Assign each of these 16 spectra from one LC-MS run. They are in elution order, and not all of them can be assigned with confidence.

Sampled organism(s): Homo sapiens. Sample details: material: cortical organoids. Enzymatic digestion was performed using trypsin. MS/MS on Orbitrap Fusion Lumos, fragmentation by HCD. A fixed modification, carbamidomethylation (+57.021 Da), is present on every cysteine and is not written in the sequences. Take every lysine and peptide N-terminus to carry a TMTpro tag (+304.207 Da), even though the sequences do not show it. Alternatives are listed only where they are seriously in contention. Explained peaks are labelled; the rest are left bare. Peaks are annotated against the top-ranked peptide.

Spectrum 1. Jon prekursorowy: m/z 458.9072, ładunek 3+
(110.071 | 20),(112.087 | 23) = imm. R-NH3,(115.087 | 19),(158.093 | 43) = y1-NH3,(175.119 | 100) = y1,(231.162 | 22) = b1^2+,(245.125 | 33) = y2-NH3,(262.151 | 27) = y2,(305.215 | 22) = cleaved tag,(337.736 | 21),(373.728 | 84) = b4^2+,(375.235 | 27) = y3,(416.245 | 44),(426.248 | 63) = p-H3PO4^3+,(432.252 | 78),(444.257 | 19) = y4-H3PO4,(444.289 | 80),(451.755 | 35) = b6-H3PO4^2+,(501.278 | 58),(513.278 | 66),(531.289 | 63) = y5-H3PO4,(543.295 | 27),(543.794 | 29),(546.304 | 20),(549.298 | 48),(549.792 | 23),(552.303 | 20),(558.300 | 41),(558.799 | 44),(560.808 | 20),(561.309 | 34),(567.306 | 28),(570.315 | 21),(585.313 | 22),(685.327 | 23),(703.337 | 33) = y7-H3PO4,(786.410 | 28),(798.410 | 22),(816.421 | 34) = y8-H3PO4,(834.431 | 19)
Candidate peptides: {"RLGDSS[Phospho]LSR": "90%", "RLGDS[Phospho]SLSR": "10%"}
Too few site-determining ions to place the modification firmly.
PTMs: phosphorylation on S6; Chemical formula: C47[13C]7H97N16[15N]2O21P; Bonds covered: 5 of 8; Protein: Eukaryotic translation initiation factor 3 subunit A (EIF3A, Q14152); Precursor neutral mass: 1373.700 Da; Residues whose order the peaks leave open: L2-D4, S5-S6

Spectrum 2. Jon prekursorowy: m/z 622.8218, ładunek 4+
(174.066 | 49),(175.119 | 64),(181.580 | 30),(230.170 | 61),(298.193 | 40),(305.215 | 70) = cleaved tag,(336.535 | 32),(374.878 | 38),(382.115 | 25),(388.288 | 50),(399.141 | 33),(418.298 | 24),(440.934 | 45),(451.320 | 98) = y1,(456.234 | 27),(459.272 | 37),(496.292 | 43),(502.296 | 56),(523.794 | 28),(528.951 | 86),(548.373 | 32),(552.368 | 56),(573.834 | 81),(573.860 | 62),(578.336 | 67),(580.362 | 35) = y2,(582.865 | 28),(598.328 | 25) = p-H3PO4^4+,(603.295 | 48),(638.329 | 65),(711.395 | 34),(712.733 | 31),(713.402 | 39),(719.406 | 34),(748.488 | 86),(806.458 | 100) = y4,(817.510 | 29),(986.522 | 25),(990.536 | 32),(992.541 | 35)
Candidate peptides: {"GEATKRS[Phospho]PS[Phospho]PEEK": "50%", "GEAT[Phospho]KRS[Phospho]PSPEEK": "30%", "GEAT[Phospho]KRSPS[Phospho]PEEK": "5%"}
Too few site-determining ions to place the modification firmly.
Protein: DnaJ homolog subfamily B member 2 (DNAJB2, P25686); Precursor neutral mass: 2487.258 Da

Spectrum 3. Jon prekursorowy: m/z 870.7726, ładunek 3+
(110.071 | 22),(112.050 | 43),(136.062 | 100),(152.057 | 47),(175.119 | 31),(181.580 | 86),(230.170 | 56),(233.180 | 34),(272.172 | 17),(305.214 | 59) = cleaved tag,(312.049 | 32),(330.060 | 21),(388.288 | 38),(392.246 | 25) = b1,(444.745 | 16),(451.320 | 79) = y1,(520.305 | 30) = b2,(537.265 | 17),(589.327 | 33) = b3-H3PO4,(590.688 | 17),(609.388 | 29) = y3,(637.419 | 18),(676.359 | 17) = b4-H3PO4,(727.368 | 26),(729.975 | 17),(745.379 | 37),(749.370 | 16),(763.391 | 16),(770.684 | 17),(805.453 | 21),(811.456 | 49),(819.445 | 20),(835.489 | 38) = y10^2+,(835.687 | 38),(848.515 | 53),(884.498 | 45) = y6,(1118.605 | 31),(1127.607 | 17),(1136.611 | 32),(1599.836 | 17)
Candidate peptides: {"SQS[Phospho]SS[Phospho]PQKQTSSGTK": "65%", "SQSS[Phospho]S[Phospho]PQKQTSSGTK": "20%"}
Too few site-determining ions to place the modification firmly.
Protein: Serine/arginine-rich splicing factor 12 (SRSF12, Q8WXF0); Precursor neutral mass: 2609.296 Da

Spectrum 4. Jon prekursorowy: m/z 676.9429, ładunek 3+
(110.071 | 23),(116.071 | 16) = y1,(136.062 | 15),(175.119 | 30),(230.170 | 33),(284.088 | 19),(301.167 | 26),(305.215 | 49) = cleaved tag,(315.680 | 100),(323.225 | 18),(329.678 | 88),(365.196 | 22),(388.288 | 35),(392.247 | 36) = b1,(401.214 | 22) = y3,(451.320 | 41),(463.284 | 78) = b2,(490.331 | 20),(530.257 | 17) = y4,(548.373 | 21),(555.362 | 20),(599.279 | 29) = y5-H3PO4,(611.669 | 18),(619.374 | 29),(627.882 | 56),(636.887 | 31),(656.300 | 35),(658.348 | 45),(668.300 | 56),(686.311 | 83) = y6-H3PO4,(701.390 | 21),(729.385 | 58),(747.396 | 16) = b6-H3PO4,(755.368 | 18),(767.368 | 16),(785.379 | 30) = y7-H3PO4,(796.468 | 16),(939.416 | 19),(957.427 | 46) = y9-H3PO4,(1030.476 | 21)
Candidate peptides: {"SASS[Phospho]GAEGDVSS[Phospho]EREP": "50%", "SAS[Phospho]SGAEGDVSS[Phospho]EREP": "35%", "SASS[Phospho]GAEGDVS[Phospho]SEREP": "5%"}
Too few site-determining ions to place the modification firmly.
Protein: D-aminoacyl-tRNA deacylase 1 (DTD1, Q8TEA8); Precursor neutral mass: 2027.807 Da

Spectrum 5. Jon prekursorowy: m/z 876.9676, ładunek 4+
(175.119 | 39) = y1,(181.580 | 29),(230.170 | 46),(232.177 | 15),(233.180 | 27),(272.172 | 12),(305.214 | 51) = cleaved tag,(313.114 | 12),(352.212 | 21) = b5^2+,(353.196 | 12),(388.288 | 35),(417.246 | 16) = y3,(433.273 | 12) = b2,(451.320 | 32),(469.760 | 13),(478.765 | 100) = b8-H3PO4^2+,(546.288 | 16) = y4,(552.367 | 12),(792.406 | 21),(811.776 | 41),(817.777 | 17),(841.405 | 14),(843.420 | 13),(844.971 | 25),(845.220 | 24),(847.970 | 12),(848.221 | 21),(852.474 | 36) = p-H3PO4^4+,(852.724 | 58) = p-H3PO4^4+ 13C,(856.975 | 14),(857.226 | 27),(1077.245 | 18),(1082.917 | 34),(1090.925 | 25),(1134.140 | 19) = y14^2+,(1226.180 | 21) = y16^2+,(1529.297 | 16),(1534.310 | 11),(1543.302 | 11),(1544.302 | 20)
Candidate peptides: {"AGGGRPSS[Phospho]PSPSVVSEKEKEELER": "85%"}
PTMs: phosphorylation on S8; Chemical formula: C128[13C]21H250N35[15N]6O52P; Bonds covered: 7 of 23; Protein: Calcium-dependent secretion activator 1 (CADPS, Q9ULU8); Precursor neutral mass: 3503.841 Da; Residues whose order the peaks leave open: A1-G2, G3-R5, P6-S8, P9-S10, P11-E20, L22-E23

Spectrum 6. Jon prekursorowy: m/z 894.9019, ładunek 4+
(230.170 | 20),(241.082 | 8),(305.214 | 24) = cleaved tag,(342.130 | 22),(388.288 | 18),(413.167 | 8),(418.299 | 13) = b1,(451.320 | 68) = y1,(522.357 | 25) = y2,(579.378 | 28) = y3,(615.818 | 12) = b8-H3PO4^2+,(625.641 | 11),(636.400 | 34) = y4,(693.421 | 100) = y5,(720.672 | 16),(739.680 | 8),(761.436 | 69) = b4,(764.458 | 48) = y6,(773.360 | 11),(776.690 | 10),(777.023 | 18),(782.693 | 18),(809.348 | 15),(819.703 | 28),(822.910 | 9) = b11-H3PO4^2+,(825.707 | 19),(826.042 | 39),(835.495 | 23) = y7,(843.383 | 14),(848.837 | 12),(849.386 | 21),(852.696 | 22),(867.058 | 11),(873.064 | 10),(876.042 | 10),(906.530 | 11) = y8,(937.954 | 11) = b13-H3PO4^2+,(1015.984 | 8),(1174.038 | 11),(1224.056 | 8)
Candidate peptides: {"LVEDERS[Phospho]DREETESS[Phospho]EGEEAAAGGGAK": "50%", "LVEDERS[Phospho]DREETES[Phospho]SEGEEAAAGGGAK": "45%"}
Too few site-determining ions to place the modification firmly.
Protein: Ceramide synthase 2 (CERS2, Q96G23); Precursor neutral mass: 3575.578 Da

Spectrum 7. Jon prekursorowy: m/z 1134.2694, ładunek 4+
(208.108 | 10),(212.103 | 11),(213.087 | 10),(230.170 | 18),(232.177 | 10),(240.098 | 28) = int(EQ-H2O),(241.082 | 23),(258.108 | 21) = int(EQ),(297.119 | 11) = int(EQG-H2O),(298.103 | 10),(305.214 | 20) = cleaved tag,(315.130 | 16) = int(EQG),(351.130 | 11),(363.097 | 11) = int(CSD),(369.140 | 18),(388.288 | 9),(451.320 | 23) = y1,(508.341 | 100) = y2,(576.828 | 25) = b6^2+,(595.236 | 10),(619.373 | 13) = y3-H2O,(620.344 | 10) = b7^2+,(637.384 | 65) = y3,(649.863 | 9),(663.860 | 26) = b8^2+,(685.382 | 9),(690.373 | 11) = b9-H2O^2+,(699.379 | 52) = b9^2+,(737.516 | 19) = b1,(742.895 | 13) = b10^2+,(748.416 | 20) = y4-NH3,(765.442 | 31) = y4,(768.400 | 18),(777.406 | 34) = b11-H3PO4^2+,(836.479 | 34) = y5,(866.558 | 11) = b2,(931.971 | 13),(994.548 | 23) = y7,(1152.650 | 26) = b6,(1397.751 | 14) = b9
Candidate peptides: {"KEGGGDSSASS[Phospho]PTEEEQEQGEIGACSDEGTAQEGK": "80%"}
Precursor neutral mass: 4533.048 Da

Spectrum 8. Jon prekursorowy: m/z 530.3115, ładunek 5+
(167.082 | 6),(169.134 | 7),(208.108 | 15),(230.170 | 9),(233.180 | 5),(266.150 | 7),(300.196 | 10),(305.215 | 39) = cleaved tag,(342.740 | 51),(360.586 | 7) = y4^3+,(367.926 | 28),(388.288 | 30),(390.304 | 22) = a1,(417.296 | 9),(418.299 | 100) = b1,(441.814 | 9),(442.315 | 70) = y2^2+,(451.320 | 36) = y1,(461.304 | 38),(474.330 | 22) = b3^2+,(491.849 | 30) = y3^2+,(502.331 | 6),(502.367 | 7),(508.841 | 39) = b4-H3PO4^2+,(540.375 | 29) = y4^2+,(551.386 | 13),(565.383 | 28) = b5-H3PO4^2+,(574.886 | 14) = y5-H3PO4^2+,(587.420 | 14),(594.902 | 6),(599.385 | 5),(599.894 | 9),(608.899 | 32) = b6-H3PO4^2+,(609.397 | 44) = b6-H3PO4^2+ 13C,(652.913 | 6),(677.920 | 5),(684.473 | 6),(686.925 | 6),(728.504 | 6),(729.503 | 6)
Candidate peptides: {"LPKS[Phospho]LSSS[Phospho]PVKK": "95%"}
PTMs: phosphorylation on S4 and phosphorylation on S8; Chemical formula: C89[13C]28H205N19[15N]8O35P2; Bonds covered: 6 of 11; Protein: Cdc42 effector protein 4 (CDC42EP4, Q9H3Q1); Precursor neutral mass: 2646.521 Da; Residues whose order the peaks leave open: P2-K3, S4-S8

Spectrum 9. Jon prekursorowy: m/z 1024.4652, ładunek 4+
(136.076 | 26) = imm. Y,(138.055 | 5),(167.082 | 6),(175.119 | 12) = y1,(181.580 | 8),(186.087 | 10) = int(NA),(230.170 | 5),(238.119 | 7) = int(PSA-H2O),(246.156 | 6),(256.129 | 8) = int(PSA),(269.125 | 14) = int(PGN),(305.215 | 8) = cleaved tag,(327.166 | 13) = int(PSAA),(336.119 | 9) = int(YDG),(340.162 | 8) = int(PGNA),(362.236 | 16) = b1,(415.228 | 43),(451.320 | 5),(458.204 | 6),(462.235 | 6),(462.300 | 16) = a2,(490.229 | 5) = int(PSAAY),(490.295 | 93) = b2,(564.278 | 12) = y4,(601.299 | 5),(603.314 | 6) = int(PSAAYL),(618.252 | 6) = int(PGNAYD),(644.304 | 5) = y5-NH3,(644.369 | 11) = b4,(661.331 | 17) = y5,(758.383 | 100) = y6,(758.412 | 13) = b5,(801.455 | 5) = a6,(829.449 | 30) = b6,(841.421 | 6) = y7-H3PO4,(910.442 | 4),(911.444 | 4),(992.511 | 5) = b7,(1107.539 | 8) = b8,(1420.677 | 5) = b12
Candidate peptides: {"GQPGNAYDGAGQPSAAYLSM[Oxidation]SQGAVANANST[Phospho]PPPYER": "80%"}
Precursor neutral mass: 4093.832 Da

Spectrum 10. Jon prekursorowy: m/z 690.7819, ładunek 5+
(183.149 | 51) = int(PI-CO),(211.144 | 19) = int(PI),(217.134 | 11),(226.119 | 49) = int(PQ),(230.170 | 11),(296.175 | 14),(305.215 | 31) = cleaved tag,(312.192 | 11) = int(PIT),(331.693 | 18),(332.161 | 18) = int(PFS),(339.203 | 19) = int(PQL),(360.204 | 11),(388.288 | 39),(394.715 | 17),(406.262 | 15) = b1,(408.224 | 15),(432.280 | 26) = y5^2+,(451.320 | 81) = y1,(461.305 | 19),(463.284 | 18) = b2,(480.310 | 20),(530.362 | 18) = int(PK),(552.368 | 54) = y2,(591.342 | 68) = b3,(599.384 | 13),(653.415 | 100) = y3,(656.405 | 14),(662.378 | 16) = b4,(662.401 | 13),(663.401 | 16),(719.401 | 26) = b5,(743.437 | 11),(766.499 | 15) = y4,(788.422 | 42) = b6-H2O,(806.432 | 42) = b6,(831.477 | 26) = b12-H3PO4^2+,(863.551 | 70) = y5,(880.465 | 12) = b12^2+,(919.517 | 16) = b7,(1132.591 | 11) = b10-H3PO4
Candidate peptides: {"TGQAGSLSGS[Phospho]PKPFSPQLSAPITTK": "80%", "TGQAGSLS[Phospho]GSPKPFSPQLSAPITTK": "15%"}
Too few site-determining ions to place the modification firmly.
Protein: MYND-type zinc finger-containing chromatin reader ZMYND8 (ZMYND8, Q9ULU4); Precursor neutral mass: 3448.873 Da

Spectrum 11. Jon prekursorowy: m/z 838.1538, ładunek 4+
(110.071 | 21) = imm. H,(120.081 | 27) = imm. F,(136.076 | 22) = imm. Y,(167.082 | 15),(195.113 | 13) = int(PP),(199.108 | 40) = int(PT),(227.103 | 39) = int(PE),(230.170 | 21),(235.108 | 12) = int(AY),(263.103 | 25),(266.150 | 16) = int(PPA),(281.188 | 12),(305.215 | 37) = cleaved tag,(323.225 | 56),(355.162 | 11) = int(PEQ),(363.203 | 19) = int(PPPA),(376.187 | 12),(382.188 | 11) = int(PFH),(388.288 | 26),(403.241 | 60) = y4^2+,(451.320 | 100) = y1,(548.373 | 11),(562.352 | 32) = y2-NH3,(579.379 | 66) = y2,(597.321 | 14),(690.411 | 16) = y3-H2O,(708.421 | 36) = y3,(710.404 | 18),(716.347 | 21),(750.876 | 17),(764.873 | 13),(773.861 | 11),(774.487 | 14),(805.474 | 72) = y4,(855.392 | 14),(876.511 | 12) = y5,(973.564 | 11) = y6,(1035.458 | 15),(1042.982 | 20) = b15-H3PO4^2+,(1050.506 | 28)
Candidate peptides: {"FDIYDPFHPTDEAYS[Phospho]PPPAPEQK": "45%", "FDIY[Phospho]DPFHPTDEAYSPPPAPEQK": "30%", "FDIYDPFHPT[Phospho]DEAYSPPPAPEQK": "10%"}
Too few site-determining ions to place the modification firmly.
Protein: Splicing factor, arginine/serine-rich 19 (SCAF1, Q9H7N4); Precursor neutral mass: 3348.586 Da

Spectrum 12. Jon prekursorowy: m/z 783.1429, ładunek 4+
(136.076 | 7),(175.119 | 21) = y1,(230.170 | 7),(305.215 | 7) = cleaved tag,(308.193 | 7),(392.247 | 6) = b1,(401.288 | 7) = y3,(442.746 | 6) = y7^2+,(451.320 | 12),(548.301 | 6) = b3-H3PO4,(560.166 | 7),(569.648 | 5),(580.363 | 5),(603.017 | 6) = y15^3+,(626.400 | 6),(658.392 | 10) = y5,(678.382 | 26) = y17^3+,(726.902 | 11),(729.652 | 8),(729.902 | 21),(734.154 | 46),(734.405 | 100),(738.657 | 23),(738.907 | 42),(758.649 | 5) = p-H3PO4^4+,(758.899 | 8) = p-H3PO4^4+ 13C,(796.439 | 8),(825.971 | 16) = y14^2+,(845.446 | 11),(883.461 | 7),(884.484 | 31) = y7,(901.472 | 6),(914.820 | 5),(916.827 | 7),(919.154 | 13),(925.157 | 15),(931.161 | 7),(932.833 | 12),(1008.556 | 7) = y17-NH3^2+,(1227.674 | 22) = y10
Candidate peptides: {"SS[Phospho]SLGNS[Phospho]PERGPLRPFVPEQELLR": "50%", "SSS[Phospho]LGNS[Phospho]PERGPLRPFVPEQELLR": "35%"}
Too few site-determining ions to place the modification firmly.
Protein: Alpha-tubulin N-acetyltransferase 1 (ATAT1, Q5SQI0); Precursor neutral mass: 3128.542 Da

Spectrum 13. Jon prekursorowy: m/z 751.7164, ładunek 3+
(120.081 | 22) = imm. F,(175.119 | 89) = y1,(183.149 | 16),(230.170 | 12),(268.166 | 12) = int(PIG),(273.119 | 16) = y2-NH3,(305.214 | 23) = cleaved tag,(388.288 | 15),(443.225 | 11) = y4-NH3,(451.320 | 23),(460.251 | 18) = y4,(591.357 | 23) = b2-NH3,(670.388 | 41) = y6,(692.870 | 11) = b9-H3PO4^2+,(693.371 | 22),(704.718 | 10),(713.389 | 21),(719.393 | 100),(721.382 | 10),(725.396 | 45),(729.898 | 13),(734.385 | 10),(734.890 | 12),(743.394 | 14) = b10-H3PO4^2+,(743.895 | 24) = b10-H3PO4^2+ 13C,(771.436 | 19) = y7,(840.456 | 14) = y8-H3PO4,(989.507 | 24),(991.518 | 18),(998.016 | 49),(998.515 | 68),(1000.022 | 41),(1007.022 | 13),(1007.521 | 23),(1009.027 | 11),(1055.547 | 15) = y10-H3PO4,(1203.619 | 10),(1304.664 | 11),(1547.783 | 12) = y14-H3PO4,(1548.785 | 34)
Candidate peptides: {"FRPFTFSQS[Phospho]TPIGLDR": "85%"}
PTMs: phosphorylation on S9; Chemical formula: C94[13C]7H155N24[15N]2O30P; Bonds covered: 4 of 15; Protein: Spermatogenesis-associated protein 13 (SPATA13, Q96N96); Precursor neutral mass: 2252.127 Da; Residues whose order the peaks leave open: F1-S9, P11-I12, G13-D15

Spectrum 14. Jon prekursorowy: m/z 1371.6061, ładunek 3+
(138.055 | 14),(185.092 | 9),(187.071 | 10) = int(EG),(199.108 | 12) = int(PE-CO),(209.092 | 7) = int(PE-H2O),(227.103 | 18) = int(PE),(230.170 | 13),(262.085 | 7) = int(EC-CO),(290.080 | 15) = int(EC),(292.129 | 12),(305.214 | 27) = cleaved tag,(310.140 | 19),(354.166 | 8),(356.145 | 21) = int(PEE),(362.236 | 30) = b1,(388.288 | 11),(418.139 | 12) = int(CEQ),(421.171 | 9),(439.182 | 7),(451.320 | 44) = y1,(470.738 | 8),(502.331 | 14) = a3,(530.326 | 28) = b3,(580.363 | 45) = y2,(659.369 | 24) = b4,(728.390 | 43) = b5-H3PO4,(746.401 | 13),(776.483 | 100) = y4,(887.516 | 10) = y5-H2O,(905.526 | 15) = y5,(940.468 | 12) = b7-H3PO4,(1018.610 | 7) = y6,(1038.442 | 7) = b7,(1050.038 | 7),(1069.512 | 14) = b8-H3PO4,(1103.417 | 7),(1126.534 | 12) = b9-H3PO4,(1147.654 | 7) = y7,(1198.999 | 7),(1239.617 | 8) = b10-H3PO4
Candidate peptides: {"GPAES[Phospho]PDEGITTTEGEGECEQT[Phospho]PEELEPVEK": "60%", "GPAES[Phospho]PDEGITT[Phospho]TEGEGECEQTPEELEPVEK": "10%", "GPAES[Phospho]PDEGIT[Phospho]TTEGEGECEQTPEELEPVEK": "10%", "GPAES[Phospho]PDEGITTT[Phospho]EGEGECEQTPEELEPVEK": "10%"}
Too few site-determining ions to place the modification firmly.
Protein: Microtubule-associated protein 1B (MAP1B, P46821); Precursor neutral mass: 4111.796 Da

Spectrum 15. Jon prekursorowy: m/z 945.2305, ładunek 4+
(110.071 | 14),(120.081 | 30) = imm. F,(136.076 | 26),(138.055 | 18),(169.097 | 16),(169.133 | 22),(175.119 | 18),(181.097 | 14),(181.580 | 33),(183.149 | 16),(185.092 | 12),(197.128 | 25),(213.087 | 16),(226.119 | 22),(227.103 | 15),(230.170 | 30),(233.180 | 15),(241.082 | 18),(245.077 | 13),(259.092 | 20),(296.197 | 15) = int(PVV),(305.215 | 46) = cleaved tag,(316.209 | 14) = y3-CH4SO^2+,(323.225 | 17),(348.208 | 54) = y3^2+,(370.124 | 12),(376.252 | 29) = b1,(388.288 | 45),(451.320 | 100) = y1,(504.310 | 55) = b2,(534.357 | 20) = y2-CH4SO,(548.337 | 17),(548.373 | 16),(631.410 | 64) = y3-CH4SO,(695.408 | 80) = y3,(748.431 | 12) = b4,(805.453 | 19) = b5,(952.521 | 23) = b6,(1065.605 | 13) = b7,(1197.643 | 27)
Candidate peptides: {"AQPFGFIDSDTDAEEERIPAT[Phospho]PVVIPM[Oxidation]K": "55%", "AQPFGFIDS[Phospho]DTDAEEERIPATPVVIPM[Oxidation]K": "20%", "AQPFGFIDSDT[Phospho]DAEEERIPATPVVIPM[Oxidation]K": "10%"}
Too few site-determining ions to place the modification firmly.
Protein: Mediator of DNA damage checkpoint protein 1 (MDC1, Q14676); Precursor neutral mass: 3776.893 Da

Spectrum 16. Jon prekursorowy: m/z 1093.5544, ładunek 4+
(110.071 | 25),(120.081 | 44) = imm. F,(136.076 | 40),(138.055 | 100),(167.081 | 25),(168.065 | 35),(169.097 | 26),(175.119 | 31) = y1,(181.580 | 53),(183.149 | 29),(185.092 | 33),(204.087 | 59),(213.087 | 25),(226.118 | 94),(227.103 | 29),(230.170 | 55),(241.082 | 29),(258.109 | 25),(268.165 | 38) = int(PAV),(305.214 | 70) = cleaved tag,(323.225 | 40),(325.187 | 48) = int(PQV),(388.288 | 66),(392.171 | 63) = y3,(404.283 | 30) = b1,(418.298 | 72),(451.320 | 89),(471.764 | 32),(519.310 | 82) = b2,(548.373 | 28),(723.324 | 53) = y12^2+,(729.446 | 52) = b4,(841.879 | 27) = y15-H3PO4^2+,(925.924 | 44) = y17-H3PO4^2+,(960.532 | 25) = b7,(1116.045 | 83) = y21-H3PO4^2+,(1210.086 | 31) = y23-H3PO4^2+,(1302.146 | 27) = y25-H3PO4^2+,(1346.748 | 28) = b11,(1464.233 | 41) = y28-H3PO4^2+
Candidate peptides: {"VDPISSGLTATPQVLATSPAVLPAPAS[Phospho]PPRPFSCPDCGR": "90%"}
PTMs: phosphorylation on S27; Chemical formula: C182[13C]7H306N49[15N]2O61PS2; Bonds covered: 8 of 38; Protein: Zinc finger protein 358 (ZNF358, Q9NW07); Precursor neutral mass: 4370.188 Da; Residues whose order the peaks leave open: P3-I4, S5-G7, L8-T11, P12-S27, P28-D36, C37-G38